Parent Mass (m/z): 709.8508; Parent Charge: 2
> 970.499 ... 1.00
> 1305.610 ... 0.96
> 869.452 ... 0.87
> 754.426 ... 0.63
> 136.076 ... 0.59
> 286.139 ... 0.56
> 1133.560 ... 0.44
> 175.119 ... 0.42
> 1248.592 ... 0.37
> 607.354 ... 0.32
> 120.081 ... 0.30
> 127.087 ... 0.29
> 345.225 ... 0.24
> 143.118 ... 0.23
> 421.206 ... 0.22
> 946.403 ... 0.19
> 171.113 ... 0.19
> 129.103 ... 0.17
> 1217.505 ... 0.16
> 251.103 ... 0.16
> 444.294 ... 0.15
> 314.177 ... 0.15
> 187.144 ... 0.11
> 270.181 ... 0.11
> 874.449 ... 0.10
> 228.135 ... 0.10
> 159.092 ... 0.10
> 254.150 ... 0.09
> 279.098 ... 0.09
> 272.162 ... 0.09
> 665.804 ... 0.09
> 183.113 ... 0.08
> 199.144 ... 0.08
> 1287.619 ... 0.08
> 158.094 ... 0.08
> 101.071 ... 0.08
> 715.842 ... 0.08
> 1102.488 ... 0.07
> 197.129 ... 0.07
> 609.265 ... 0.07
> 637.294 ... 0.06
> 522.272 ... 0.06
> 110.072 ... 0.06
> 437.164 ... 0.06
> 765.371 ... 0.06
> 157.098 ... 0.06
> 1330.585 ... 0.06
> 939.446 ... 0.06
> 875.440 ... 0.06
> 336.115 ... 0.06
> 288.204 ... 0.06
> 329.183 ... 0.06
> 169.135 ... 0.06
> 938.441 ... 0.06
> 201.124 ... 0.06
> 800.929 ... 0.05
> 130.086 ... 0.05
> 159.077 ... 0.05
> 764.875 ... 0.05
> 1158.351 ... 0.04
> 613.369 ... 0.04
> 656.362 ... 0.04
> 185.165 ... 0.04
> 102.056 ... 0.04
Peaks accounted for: y(1) at 175.12; y(2) at 288.20; y(3) at 345.23; y(4) at 444.29; y(5) at 607.35; y(6) at 754.43; y(7) at 869.45; y(8) at 970.50; y(9) at 1133.56; y(10) at 1248.59; y(11) at 1305.61; b(2) at 171.11; b(3) at 286.14; y(1)-17 at 158.09; a(2) at 143.12; VG-28 internal at 129.10; VG internal at 157.10; DY-28 internal at 251.10; VGI internal at 270.18; DY internal at 279.10; GDYT internal at 437.16; imm. F at 120.08; imm. Y at 136.08
Peptide: IGDYTDFYVGIR
Confidence: 99%
Molecular formula: C66H95N15O20; Calculated monoisotopic mass: 1417.6878 Da; Intensity explained: 70%; Observed mass: 1417.687 Da; Residues the ladder does not order: none

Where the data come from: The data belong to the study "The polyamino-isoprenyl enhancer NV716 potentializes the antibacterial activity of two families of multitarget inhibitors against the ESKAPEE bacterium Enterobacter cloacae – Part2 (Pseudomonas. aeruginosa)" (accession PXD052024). Origin (species): Pseudomonas aeruginosa BWHPSA046. Recorded for this sample: strain: PAO1; material: total cell lysate; extract: streptavidin enrichment of desthiobiotin-clicked proteins. The enzyme used for digestion was trypsin. Data were collected on Q Exactive Plus. These are deconvoluted peaks, so an ion of higher charge, the precursor included, can appear at its 1+ m/z.